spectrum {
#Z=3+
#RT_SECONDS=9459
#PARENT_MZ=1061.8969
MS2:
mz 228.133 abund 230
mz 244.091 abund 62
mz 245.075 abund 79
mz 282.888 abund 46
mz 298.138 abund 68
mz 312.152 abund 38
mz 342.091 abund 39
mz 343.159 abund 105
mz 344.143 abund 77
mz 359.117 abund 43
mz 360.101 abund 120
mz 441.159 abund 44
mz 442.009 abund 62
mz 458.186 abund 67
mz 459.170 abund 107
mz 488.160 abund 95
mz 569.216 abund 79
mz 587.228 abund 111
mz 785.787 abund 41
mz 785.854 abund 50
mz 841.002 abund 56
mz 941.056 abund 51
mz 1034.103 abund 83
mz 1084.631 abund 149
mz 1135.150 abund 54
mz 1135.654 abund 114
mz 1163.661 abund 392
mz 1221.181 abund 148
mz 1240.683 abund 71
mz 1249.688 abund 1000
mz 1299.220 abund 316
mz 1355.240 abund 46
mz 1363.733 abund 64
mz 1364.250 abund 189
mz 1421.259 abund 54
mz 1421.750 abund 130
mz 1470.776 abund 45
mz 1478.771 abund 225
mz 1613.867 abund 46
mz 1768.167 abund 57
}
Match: VQDDEVGDGTTSVTVLAAELLREAELLIAR (high)
Mods: none
Elemental formula: C136H231N37O50
Calculated mass: 3182.6671 Da
Bond coverage: 12 of 29
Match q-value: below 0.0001
Protein: T-complex protein 1 subunit beta (CCT2, A0A671W8P1)
Residues: 90-119
Precursor neutral mass: 3182.669 Da
Residues whose order the peaks leave open: V1-Q2, S12-V13, T14-V15, L16-R30
Peak identities: 1249.688 (y24++), 1163.661 (y22++), 1299.220 (y25++), 228.133 (b2), 1478.771 (y28++), 1084.631 (y20++), 1221.181 (y23++), 1421.750 (y27++ isotope), 360.101 (DDE internal), 1135.654 (y21++ isotope), 587.228 (b5), 459.170 (DDEV internal), 343.159 (b3), 488.160 (QDDE internal), 1034.103 (y19++), 245.075 (DE internal), 569.216 (b5-H2O), 344.143 (DEV internal), 1240.683 (y24-H2O++), 458.186 (b4), 1363.733 (y26++), 244.091 (QD internal), 841.002 (y15++), 1421.259 (y27++), 1135.150 (y21++), 941.056 (y17++), 1355.240 (y26-NH3++), 441.159 (b4-NH3), 359.117 (QDD internal), 342.091 (DDE-H2O internal)

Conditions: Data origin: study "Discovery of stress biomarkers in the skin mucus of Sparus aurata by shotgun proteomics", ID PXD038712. Species sampled: Sparus aurata. Experimental condition: material: skin mucus; treatment: hypoxia. Proteins were cut into peptides with trypsin. The data come from Q Exactive.